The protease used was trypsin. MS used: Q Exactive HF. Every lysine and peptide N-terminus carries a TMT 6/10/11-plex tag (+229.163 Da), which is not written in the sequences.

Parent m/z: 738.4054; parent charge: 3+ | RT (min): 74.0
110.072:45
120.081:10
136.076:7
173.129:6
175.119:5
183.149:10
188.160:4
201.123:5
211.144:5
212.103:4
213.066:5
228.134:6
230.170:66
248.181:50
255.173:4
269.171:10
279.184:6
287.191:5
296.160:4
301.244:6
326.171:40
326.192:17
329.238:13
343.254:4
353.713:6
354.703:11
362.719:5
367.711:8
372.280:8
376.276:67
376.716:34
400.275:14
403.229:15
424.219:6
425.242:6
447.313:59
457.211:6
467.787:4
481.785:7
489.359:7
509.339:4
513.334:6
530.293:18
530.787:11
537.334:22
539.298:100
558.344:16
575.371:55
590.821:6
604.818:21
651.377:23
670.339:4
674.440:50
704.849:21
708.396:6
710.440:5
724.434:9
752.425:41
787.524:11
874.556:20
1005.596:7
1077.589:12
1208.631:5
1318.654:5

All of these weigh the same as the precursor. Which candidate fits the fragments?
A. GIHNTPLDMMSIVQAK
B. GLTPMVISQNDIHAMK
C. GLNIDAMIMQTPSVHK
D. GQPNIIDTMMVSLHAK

Candidate A.

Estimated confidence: 99%
Peaks accounted for: 376.276: y1 +K; 447.313: y2 +A; 575.371: y3 +Q; 674.440: y4 +V; 787.524: y5 +I; 874.556: y6 +S; 1005.596: y7 +M; 287.191: b1 +G; 400.275: b2 +I; 537.334: b3 +H; 269.171: b3++; 651.377: b4 +N; 326.192: b4++; 752.425: b5 +T; 376.716: b5++; 425.242: b6++ +P; 481.785: b7++ +L; 1077.589: b8 +D; 539.298: b8++; 1208.631: b9 +M; 604.818: b9++; 670.339: b10++ +M; 558.344: y3-NH3; 367.711: b5-H2O++; 530.293: b8-H2O++; 530.787: b8-NH3++; 704.849: b11-H2O++; 372.280: a2; 509.339: a3; 724.434: a5; 173.129: int SI-CO; 183.149: int PL-CO; 201.123: int SI; 211.144: int PL; 228.134: int VQ; 326.171: int PLD; 457.211: int PLDM; 110.072: immonium H; 230.170: tag ion